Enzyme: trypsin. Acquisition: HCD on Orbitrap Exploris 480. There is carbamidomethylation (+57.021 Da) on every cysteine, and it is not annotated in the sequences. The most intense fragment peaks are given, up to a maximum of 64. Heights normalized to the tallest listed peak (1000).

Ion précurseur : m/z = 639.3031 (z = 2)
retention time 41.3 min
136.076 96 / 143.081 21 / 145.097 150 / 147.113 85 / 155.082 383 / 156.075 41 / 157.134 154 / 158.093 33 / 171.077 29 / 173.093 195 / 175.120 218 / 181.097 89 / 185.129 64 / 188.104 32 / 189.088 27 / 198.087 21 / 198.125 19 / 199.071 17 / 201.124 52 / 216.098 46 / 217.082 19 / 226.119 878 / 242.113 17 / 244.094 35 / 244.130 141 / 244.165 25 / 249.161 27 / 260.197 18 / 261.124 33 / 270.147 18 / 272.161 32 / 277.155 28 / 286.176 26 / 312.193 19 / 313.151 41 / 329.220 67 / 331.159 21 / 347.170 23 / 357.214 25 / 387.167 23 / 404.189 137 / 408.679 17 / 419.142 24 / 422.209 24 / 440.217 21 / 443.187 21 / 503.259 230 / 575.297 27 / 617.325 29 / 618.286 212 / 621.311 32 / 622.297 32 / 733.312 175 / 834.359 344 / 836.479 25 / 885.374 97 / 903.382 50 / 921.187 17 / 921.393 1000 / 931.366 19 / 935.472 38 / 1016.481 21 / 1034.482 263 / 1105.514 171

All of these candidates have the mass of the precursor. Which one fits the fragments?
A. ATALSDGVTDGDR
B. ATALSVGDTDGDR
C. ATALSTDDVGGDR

Option C.

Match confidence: 0.99
Fragment matches: y1 (175.120); y3 (347.170); y4 (404.189); y5 (503.259); y6 (618.286); y7 (733.312); y8 (834.359); y9 (921.393); y10 (1034.482); y11 (1105.514); b2 (173.093); b3 (244.130); b4 (357.214); y1-17 (158.093); y4-17 (387.167); y8-18^2 (408.679); y9-18 (903.382); b2-18 (155.082); b3-18 (226.119); a2 (145.097); a4 (329.220); int(AL-28) (157.134); int(ST-18) (171.077); int(AL) (185.129); int(ST) (189.088); int(TD-18) (199.071); int(LS) (201.124); int(TD) (217.082); int(ALS) (272.161); int(TAL) (286.176); int(STDD) (419.142)